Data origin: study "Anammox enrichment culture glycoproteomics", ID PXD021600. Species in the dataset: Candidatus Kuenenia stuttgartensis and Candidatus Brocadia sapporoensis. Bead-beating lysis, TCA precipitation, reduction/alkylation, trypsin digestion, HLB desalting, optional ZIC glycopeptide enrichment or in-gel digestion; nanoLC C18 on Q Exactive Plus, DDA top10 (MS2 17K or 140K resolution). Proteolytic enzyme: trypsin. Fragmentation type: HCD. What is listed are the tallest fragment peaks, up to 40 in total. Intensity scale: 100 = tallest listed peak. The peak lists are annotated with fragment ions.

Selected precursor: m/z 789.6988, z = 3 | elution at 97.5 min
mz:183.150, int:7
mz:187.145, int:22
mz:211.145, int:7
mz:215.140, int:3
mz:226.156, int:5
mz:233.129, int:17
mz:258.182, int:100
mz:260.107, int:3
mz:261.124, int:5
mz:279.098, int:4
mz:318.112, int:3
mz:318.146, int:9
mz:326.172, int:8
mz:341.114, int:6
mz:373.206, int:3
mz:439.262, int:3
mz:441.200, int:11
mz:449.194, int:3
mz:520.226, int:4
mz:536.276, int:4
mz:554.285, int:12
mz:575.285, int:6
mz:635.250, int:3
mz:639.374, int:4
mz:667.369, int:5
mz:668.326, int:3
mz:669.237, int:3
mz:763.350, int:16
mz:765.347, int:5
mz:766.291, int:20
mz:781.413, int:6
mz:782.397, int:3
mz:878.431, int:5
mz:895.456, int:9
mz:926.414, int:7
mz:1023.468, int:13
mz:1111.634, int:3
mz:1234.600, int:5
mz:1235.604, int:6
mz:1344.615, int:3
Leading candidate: not identified